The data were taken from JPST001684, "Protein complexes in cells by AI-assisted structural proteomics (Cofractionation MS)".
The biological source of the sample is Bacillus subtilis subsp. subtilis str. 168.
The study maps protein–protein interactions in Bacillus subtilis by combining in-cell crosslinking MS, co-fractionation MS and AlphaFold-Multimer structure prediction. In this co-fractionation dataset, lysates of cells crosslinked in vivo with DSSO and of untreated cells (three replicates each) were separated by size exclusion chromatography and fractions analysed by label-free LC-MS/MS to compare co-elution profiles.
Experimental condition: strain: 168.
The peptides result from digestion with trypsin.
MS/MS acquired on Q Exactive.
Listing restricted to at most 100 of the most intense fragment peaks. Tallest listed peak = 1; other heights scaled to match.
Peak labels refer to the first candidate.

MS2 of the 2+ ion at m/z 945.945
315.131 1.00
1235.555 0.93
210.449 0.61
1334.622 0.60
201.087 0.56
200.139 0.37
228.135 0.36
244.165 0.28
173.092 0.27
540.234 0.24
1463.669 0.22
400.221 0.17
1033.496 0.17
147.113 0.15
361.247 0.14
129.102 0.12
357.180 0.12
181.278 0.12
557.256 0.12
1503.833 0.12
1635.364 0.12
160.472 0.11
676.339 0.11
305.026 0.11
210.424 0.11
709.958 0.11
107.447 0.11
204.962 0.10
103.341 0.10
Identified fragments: 147.113 y1 +K, 361.247 y3 +LT, 676.339 y6 +DAE, 1033.496 y9 +EEV, 1235.555 y11 +SD, 1334.622 y12 +V, 1463.669 y13 +E, 201.087 b2 +AE, 315.131 b3 +N, 557.256 b5 +LE, 129.102 y1-H2O, 540.234 b5-NH3, 173.092 a2, 200.139 internal NL-CO, 228.135 internal NL
Interpretation: AENLEVSDEEVDAELTK (near certain)
Calculated mass: 1889.8742 Da; Explained intensity: 70%; Residues the ladder does not order: A1-E2, S7-D8, E9-V11, D12-E14, L15-T16